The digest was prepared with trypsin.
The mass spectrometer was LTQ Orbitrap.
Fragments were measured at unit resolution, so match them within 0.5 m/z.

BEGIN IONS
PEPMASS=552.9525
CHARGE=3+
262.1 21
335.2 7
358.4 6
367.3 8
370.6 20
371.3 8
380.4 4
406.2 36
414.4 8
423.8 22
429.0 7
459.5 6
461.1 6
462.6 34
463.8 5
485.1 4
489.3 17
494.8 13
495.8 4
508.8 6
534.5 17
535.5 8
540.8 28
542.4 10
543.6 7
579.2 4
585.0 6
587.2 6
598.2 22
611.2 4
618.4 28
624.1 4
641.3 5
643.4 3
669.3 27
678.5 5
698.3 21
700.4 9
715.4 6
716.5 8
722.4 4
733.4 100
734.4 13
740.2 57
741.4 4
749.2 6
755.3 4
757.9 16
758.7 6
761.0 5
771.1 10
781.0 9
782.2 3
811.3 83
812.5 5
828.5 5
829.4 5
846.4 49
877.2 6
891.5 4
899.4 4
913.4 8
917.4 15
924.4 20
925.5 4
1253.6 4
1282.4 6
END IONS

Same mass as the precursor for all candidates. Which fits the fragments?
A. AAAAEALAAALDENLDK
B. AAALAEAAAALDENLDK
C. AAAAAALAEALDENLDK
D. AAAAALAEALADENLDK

Option A.

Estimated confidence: secure, 99%
Identified fragments:
- 262.1: y2
- 489.3: y4
- 618.4: y5
- 733.4: y6
- 367.3: y6²⁺
- 846.4: y7
- 423.8: y7²⁺
- 917.4: y8
- 494.8: y9²⁺
- 757.9: y15²⁺
- 414.4: b5
- 485.1: b6
- 598.2: b7
- 669.3: b8
- 335.2: b8²⁺
- 740.2: b9
- 370.6: b9²⁺
- 811.3: b10
- 406.2: b10²⁺
- 924.4: b11
- 462.6: b11²⁺
- 585.0: b13²⁺
- 1282.4: b14
- 698.3: b15²⁺
- 829.4: y7-NH3
- 734.4: y6 M+1
- 741.4: b9 M+1
- 925.5: b11 M+1